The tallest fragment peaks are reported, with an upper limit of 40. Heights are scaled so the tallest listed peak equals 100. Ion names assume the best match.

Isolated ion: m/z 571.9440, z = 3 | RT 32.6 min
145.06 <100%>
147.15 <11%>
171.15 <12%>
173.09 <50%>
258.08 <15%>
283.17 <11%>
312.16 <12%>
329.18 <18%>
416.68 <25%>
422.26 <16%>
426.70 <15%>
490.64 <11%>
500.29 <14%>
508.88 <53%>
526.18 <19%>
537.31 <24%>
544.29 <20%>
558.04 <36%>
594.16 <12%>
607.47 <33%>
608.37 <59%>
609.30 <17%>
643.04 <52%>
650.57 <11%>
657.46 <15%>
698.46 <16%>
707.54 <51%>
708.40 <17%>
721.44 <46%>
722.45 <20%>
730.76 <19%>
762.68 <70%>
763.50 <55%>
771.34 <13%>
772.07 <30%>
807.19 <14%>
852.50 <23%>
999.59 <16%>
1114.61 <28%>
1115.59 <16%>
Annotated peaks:
* 147.15 = y1 +K
* 422.26 = y3 +M(ox)K
* 537.31 = y4 +D
* 608.37 = y5 +A
* 721.44 = y6 +I
* 852.50 = y7 +M
* 426.70 = y7++
* 999.59 = y8 +F
* 500.29 = y8++
* 1114.61 = y9 +D
* 558.04 = y9++
* 607.47 = y10++ +V
* 643.04 = y11++ +A
* 707.54 = y12++ +E
* 771.34 = y13++ +Q
* 807.19 = y14++ +A
* 173.09 = b2 +TA
* 698.46 = y12-H2O++
* 283.17 = b3-H2O
* 145.06 = a2
* 609.30 = y5 13C
* 722.45 = y6 13C
* 1115.59 = y9 13C
Assignment: TAQEAVDFMIADM(ox)KK - 99%
Error: -0.7 ppm | Backbone bonds with an ion: 13 of 14 | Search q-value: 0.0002 | Residues the ladder does not order: M13-K14

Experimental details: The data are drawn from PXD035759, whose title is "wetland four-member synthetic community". Experimental condition: organism: Ruminiclostridium cellulolyticum + Desulfovibrio vulgaris + Methanospirillum hungatei + Methanosaeta concilii; strain: H10 + Hildenborough + JF-1 + GP6; material: cells (quad-culture cell pellet); medium: modified VM medium with 10 g/L cellulose. Proteins were digested with trypsin. The spectra come from LTQ Orbitrap Elite, and fragmentation was by HCD. Fragment masses are of low resolution, good to about 0.5 m/z.